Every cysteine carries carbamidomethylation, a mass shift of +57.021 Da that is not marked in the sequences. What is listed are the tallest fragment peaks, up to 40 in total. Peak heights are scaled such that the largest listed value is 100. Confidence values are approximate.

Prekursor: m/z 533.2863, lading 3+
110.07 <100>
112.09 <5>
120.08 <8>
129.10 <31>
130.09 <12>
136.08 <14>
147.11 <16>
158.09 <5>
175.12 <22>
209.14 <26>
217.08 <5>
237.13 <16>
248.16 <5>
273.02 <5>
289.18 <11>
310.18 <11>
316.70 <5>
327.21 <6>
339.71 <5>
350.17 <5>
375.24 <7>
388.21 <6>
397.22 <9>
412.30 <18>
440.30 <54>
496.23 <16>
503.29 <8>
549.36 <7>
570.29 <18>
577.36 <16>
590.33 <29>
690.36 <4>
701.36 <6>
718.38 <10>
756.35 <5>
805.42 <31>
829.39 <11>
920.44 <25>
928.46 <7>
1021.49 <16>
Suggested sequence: RGILHTDSQSQSLR
Reliability: high
Mods: none; Chemical formula: C65H112N24O23; Protein match: Tyrosine-protein phosphatase non-receptor type 14 (PTPN14, Q15678); Species: Homo sapiens; Observed mass: 1596.837 Da; Order not shown by the fragments: R1-I3, S12-L13
Ions assigned: 175.12 [y1]; 375.24 [y3]; 503.29 [y4]; 590.33 [y5]; 718.38 [y6]; 805.42 [y7]; 920.44 [y8]; 1021.49 [y9]; 327.21 [b3]; 440.30 [b4]; 577.36 [b5]; 289.18 [b5^2+]; 339.71 [b6^2+]; 397.22 [b7^2+]; 158.09 [y1-17]; 701.36 [y6-17]; 388.21 [b7-18^2+]; 412.30 [a4]; 549.36 [a5]; 217.08 [internal TD]; 110.07 [H immonium]; 112.09 [R-17 immonium]

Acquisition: Biological source: Homo sapiens. Conditions of this sample: material: cell line; strain: OVCAR5. Protease used: trypsin. How were the ions fragmented? By HCD.